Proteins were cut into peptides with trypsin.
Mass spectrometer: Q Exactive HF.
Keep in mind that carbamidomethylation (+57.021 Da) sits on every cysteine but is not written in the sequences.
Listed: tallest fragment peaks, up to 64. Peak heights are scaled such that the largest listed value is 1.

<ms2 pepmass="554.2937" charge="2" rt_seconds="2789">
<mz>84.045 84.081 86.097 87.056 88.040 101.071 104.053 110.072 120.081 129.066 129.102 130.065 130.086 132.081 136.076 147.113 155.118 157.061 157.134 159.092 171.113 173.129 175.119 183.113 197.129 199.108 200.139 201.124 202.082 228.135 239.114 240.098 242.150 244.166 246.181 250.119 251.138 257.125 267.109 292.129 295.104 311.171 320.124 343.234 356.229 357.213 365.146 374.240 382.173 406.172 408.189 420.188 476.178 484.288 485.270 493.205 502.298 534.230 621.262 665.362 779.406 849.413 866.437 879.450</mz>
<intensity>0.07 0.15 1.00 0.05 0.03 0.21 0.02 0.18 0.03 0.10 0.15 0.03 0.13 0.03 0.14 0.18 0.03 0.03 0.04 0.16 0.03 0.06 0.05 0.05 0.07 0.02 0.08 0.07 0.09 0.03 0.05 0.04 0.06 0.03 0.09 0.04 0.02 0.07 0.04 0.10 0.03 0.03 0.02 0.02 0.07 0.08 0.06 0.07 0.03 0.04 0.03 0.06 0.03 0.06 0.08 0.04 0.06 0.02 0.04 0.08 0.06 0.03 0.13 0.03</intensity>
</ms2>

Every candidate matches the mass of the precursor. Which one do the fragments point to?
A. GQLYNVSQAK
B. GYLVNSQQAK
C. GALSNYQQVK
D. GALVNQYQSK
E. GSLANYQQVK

Candidate C: GALSNYQQVK.

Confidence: 99%
Peak identities:
84.045  immonium Q-NH3
84.081  immonium K-NH3
86.097  immonium L/I
87.056  immonium N
101.071  a2
129.066  b2
129.102  y1-H2O
130.086  y1-NH3
136.076  immonium Y
147.113  y1
173.129  int(LS-CO)
183.113  int(LS-H2O)
200.139  int(QV-CO)
201.124  int(LS)
202.082  int(SN)
228.135  int(QV)
242.150  b3
246.181  y2
257.125  int(QQ)
292.129  int(YQ)
311.171  b4-H2O
356.229  y3-H2O
357.213  y3-NH3
365.146  int(SNY)
374.240  y3
406.172  int(NYQ)
420.188  int(YQQ)
484.288  y4-H2O
485.270  y4-NH3
493.205  int(SNYQ)
502.298  y4
534.230  int(NYQQ)
665.362  y5
779.406  y6
849.413  y7-NH3
866.437  y7